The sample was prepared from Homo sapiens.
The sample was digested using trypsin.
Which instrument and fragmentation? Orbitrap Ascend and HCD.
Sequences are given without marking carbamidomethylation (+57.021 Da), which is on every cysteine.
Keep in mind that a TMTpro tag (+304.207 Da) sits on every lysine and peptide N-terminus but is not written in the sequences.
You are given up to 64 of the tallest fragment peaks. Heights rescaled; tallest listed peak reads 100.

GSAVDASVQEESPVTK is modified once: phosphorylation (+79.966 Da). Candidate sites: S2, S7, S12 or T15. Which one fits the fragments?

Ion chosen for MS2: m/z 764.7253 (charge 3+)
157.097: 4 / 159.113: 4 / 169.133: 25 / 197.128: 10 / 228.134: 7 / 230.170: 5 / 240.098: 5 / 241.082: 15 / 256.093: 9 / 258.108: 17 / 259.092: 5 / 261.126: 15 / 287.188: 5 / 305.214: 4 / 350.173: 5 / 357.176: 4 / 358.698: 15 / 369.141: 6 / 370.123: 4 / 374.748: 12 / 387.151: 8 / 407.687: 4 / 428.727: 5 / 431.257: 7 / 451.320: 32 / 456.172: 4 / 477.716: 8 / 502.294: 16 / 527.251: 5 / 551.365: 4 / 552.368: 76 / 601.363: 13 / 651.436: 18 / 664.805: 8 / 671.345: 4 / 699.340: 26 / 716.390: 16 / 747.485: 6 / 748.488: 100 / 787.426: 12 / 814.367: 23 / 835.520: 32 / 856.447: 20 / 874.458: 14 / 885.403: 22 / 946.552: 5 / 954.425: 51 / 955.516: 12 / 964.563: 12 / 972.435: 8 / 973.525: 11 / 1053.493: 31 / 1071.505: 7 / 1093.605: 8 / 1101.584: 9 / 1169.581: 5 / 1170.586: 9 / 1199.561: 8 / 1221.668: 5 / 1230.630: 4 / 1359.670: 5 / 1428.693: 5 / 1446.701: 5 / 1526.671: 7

It is S2, and not S7, that fits b4 at 699.340, b5 at 814.367 and b6 at 885.403. S2 accounts for b4 at 699.340, b5 at 814.367 and y5 at 835.520, which S12 cannot do. Checked against y2 at 552.368, y4 at 748.488 and y5 at 835.520: S2 fits, no fit for T15. The modification is located at S2, i.e. GS[Phospho]AVDASVQEESPVTK.

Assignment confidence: high
Fragment assignments: int(PV-CO) = 169.133 | int(PV) = 197.128 | int(VQ) = 228.134 | int(QE-H2O) = 240.098 | int(EE-H2O) = 241.082 | int(QE) = 258.108 | int(EE) = 259.092 | cleaved tag = 305.214 | int(VQE) = 357.176 | int(QEE-H2O) = 369.141 | y4++ = 374.748 | int(QEE) = 387.151 | b2-H3PO4 = 431.257 | y1 = 451.320 | b3-H3PO4 = 502.294 | y2 = 552.368 | b4-H3PO4 = 601.363 | y3 = 651.436 | a4 = 671.345 | b4 = 699.340 | b5-H3PO4 = 716.390 | y4 = 748.488 | b6-H3PO4 = 787.426 | b5 = 814.367 | y5 = 835.520 | b7-H3PO4 = 874.458 | b6 = 885.403 | y6-H2O = 946.552 | b7-H2O = 954.425 | y6 = 964.563 | b7 = 972.435 | b8-H3PO4 = 973.525 | b8-H2O = 1053.493 | b8 = 1071.505 | y7 = 1093.605 | b9-H3PO4 = 1101.584 | b9 = 1199.561 | y8 = 1221.668 | b10-H3PO4 = 1230.630 | b11-H3PO4 = 1359.670 | b12-H3PO4 = 1446.701 | b12-H2O = 1526.671